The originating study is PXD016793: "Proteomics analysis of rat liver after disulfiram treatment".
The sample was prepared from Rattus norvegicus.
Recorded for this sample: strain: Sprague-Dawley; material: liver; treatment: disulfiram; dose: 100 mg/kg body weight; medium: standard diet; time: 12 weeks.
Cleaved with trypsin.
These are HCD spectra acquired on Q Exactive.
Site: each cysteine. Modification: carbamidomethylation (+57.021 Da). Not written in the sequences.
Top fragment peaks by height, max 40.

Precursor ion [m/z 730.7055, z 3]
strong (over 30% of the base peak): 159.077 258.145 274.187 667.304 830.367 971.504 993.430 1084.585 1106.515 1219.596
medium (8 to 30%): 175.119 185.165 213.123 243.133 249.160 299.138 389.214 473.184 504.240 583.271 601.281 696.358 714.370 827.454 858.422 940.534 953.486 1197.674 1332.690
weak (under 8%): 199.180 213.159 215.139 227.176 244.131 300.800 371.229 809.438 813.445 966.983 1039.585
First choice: SAVLEDDKLLLYYYDDVR
Certainty: 99%
Explained intensity: 84%; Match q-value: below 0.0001; Protein's organism: Rattus norvegicus; Order not fixed by the main ion series: S1-A2, E5-K8
Fragment assignments: 274.187 [y(2)], 993.430 [y(7)], 830.367 [y(6)], 667.304 [y(5)], 1106.515 [y(8)], 258.145 [b(3)], 159.077 [b(2)], 971.504 [b(9)], 1084.585 [b(10)], 1219.596 [y(9)], 175.119 [y(1)], 504.240 [y(4)], 389.214 [y(3)], 1332.690 [y(10)], 1197.674 [b(11)], 185.165 [int VL-CO], 858.422 [b(8)], 953.486 [b(9)-H2O], 243.133 [int LE], 473.184 [int LEDD], 213.159 [int VL], 199.180 [int LL-CO], 371.229 [b(4)], 966.983 [y(15)(2+)], 215.139 [int LE-CO], 227.176 [int LL], 244.131 [int DK]